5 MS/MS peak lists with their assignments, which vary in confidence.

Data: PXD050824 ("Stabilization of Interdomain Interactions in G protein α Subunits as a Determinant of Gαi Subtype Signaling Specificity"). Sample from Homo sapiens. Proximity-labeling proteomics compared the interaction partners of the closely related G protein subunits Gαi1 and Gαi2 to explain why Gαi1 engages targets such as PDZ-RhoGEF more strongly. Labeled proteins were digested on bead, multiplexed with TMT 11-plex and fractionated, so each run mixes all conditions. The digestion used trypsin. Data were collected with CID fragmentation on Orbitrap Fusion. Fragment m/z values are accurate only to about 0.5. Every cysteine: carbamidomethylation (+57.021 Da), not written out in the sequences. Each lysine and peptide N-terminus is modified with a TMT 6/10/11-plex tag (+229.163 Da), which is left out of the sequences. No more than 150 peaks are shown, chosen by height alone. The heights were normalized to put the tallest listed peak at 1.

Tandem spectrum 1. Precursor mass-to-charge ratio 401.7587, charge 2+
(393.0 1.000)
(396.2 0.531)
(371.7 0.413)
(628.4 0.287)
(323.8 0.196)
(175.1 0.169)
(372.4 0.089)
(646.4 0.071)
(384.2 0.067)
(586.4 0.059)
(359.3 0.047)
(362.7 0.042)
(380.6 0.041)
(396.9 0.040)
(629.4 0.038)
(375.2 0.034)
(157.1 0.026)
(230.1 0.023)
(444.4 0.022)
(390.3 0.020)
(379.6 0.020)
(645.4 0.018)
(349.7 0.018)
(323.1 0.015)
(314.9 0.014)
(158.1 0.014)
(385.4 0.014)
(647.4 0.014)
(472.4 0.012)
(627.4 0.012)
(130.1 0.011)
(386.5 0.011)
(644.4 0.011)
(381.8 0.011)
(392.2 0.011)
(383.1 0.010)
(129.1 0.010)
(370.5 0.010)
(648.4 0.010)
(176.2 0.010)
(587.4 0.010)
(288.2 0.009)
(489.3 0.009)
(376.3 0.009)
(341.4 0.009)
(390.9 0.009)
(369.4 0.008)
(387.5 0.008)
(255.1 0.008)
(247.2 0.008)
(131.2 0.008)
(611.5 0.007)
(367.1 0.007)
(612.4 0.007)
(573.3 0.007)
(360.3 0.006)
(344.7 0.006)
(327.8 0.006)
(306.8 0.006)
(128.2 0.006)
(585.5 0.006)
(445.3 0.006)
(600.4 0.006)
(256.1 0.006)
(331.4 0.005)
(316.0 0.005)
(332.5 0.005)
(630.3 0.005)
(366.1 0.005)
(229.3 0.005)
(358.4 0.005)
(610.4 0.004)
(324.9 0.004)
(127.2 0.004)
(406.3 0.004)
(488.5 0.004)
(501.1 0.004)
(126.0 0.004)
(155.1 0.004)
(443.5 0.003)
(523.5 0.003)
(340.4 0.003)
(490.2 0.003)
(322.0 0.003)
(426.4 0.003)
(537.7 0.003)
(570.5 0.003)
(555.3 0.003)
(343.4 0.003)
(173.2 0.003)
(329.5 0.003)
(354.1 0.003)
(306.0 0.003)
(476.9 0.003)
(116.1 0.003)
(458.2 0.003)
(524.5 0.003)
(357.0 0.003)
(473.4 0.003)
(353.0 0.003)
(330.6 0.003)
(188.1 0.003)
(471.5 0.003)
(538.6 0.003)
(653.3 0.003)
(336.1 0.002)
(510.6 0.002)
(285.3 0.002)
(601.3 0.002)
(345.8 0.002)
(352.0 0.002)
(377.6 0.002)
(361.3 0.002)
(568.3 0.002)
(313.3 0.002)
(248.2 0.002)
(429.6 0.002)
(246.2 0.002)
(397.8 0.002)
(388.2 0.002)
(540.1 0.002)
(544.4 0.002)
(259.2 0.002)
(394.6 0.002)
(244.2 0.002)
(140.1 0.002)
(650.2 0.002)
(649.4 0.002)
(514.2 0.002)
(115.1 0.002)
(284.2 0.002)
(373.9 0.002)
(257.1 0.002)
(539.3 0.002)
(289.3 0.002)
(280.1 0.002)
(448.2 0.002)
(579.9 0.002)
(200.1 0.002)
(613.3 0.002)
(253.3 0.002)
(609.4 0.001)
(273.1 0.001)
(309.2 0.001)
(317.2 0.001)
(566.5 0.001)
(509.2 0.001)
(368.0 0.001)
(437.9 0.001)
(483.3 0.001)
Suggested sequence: no reliable match
Precursor neutral mass: 801.503 Da

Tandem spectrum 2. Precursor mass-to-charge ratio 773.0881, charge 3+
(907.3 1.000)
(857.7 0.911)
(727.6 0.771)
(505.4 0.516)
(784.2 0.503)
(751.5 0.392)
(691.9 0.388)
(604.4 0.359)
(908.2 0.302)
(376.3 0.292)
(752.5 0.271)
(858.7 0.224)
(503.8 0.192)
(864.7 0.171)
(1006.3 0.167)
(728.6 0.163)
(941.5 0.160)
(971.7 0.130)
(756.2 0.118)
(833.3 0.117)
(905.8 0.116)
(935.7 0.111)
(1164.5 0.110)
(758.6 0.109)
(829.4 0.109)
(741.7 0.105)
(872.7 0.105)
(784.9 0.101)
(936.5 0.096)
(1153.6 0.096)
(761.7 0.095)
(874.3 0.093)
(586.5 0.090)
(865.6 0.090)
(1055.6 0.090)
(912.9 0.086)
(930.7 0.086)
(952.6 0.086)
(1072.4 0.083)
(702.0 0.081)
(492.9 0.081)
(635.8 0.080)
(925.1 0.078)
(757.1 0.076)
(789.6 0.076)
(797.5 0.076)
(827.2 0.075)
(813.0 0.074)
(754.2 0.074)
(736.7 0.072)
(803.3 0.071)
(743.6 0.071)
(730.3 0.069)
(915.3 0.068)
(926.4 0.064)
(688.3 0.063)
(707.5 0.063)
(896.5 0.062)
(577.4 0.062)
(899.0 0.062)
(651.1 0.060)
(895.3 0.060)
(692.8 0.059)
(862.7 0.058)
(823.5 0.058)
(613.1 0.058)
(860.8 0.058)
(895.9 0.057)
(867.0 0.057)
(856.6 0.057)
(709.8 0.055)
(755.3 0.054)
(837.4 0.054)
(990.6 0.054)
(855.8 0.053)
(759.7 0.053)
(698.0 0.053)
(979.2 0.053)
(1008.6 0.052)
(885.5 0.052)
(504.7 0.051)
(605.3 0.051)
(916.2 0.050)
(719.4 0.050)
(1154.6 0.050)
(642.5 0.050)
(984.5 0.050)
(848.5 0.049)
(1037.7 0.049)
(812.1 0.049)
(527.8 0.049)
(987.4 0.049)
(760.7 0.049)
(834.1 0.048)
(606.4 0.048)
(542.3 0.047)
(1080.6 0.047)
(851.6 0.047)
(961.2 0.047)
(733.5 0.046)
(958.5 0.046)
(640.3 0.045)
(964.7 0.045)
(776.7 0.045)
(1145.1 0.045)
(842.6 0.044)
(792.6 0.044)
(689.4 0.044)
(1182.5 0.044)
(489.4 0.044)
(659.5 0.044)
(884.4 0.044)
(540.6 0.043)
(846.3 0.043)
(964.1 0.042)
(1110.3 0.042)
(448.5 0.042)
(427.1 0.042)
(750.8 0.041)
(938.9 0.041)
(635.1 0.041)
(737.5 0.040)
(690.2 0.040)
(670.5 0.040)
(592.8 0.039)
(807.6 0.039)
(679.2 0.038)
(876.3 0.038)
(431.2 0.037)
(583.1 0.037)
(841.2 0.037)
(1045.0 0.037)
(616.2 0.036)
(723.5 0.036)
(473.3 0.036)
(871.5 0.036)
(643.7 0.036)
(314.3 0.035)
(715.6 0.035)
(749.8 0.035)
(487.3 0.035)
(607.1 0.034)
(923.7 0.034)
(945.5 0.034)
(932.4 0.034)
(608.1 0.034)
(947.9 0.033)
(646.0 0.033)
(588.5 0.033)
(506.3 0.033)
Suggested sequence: unassigned
Precursor neutral mass: 2316.242 Da

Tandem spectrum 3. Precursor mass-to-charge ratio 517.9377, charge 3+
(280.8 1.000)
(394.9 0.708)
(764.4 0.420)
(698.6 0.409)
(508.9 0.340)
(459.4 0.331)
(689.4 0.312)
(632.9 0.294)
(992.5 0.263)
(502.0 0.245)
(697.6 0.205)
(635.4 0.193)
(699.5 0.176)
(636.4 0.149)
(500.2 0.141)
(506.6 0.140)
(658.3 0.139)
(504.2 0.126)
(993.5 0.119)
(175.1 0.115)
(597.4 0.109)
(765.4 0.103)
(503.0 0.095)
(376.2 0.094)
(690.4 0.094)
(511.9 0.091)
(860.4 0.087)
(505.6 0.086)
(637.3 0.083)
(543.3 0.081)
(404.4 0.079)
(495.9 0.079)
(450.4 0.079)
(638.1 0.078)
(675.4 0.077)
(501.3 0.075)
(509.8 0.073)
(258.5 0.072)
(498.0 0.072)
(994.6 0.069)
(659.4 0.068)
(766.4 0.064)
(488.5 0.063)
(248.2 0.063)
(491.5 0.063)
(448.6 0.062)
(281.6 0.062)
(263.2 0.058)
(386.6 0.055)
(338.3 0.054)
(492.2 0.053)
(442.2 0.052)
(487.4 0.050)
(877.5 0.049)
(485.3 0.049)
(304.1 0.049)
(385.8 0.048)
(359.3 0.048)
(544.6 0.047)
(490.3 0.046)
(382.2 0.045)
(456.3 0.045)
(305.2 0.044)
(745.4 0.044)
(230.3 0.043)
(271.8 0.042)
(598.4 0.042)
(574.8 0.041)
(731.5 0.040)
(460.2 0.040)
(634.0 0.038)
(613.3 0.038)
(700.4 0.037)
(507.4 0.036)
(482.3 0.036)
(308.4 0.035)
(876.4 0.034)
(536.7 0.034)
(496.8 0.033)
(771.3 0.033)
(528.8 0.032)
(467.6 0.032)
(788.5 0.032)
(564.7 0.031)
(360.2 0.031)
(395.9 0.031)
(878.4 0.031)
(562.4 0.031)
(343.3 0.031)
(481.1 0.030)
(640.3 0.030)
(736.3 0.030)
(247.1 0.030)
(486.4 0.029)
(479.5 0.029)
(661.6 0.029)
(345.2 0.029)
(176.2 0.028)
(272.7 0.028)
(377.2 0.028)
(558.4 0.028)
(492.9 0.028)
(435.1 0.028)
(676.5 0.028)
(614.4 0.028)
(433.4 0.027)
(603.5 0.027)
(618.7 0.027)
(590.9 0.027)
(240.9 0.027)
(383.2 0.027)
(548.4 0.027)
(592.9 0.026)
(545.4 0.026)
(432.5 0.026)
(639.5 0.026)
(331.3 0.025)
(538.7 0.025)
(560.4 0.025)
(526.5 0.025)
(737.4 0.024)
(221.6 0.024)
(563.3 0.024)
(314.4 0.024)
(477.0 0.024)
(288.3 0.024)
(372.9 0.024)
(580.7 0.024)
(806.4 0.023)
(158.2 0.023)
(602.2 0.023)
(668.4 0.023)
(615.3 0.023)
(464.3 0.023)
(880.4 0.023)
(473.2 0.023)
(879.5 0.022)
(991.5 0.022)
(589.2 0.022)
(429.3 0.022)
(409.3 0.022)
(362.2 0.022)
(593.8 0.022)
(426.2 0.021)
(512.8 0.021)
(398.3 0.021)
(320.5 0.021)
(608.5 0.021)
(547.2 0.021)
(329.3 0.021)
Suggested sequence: EFEELDTQRR
Assignment confidence: strong
Chemical formula: C63[13C]4H107N18[15N]O23 | Bonds covered: 6 of 9 | Precursor neutral mass: 1550.791 Da
Annotation: y1 at 175.1; y4++ at 280.8; b1 at 359.3; y6++ at 394.9; y7++ or y3 at 459.4; y4-NH3 at 543.3; y4 at 560.4; y9++ at 597.4; b3 at 635.4; y5-NH3 at 658.3; y5-NH3 13C at 659.4; y5 at 675.4; y5 13C at 676.5; b9++ at 689.4; b4 at 764.4; b4 13C at 765.4; y6 at 788.5; b5 at 877.5; b5 13C at 878.4; b6 at 992.5; b6 13C at 993.5

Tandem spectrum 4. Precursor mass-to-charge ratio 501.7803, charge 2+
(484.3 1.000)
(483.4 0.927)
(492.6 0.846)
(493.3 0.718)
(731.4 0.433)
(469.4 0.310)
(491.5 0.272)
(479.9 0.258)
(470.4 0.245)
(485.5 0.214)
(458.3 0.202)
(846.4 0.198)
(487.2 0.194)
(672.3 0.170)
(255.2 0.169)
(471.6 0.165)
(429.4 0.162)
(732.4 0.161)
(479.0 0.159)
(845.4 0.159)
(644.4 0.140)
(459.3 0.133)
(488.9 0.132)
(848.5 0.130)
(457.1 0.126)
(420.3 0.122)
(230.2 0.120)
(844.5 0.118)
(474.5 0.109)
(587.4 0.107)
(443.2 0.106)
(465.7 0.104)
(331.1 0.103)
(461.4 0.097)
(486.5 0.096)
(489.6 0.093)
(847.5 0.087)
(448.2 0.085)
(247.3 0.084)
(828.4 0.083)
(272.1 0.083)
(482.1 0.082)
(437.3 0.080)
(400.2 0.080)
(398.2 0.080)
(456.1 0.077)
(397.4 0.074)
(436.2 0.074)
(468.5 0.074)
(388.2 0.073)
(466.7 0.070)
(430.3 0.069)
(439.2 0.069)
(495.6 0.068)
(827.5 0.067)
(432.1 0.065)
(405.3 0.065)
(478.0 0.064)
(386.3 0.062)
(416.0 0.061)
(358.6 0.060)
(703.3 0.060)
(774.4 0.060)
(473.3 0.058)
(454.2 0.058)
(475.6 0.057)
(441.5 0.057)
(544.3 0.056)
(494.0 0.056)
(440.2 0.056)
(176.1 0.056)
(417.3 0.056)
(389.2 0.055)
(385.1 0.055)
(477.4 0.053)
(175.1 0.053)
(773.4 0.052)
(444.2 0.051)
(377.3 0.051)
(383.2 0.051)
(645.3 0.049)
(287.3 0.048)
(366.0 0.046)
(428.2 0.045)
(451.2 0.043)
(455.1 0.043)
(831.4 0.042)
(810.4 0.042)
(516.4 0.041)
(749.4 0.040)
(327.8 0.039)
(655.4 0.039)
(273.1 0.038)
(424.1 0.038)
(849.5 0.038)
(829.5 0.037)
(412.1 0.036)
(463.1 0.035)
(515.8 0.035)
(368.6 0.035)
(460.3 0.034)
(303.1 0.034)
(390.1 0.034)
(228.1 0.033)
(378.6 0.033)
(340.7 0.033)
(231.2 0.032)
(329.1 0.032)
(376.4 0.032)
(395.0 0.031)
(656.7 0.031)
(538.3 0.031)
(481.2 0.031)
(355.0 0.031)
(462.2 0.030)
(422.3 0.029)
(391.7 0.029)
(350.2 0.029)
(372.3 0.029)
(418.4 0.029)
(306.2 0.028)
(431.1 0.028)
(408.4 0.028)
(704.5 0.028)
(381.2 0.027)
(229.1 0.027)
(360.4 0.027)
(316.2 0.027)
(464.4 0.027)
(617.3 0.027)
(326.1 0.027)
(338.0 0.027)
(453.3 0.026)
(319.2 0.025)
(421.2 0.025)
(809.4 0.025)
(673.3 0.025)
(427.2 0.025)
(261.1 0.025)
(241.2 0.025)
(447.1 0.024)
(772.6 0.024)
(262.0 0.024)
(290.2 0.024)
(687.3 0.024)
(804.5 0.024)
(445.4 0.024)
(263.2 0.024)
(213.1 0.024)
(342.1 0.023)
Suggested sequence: TQGAGSPR
Assignment confidence: strong
Chemical formula: C38[13C]4H72N13[15N]O14 | Bonds covered: 7 of 7 | Precursor neutral mass: 1001.546 Da
Annotation: y1 at 175.1; y2-NH3 at 255.2; y2 at 272.1; b1 at 331.1; y4-H2O at 398.2; b2 at 459.3; b2 13C at 460.3; y5 at 487.2; precursor-H2O++ at 492.6; y6 at 544.3; b4 at 587.4; b5 at 644.4; b5 13C at 645.3; y7 at 672.3; y7 13C at 673.3; b6 at 731.4; b6 13C at 732.4; b7-H2O at 810.4; b7 at 828.4; b7 13C at 829.5

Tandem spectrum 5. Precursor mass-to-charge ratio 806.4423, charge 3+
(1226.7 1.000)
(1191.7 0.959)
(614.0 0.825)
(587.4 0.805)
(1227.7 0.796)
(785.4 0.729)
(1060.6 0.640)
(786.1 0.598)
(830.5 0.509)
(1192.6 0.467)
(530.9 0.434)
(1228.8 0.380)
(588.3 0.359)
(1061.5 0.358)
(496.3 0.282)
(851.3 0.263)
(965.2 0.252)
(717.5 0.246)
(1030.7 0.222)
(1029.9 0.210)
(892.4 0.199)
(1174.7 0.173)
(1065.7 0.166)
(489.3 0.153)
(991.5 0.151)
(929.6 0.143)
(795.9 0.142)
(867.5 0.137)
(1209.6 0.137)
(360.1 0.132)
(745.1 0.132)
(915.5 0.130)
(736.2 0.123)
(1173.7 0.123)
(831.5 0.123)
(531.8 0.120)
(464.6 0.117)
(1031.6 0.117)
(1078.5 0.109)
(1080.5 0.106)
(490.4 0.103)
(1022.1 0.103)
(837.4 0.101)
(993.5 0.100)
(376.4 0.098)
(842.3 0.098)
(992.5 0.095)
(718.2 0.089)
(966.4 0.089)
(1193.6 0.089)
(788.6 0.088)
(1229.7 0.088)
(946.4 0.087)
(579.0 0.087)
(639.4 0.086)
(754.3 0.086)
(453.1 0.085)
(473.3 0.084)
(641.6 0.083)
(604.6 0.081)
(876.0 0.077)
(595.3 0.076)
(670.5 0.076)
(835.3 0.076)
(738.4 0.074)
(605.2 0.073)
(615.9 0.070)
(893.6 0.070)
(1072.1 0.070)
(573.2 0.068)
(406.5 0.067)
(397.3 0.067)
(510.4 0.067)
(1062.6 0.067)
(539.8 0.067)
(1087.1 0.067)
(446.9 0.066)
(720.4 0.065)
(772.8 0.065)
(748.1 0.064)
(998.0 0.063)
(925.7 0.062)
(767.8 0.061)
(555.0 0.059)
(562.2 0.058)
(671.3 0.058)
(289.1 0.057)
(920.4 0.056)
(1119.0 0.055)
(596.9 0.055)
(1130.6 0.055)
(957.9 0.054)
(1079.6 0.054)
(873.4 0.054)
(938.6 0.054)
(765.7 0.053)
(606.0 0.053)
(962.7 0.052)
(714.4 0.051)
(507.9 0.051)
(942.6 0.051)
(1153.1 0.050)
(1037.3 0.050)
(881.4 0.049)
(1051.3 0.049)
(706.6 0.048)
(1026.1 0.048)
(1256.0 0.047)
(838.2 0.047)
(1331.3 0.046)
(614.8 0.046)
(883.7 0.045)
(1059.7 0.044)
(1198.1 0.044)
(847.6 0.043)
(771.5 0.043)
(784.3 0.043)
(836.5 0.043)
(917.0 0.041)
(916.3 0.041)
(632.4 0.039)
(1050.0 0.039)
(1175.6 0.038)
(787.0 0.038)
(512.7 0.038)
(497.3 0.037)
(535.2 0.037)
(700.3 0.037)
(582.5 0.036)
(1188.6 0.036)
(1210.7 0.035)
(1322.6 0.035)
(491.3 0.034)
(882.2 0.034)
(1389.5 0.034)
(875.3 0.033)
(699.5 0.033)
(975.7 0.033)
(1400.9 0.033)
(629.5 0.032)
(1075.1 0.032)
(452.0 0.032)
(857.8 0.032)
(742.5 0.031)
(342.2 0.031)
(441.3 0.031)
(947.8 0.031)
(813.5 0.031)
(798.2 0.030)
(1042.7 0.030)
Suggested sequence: unknown
Precursor neutral mass: 2416.305 Da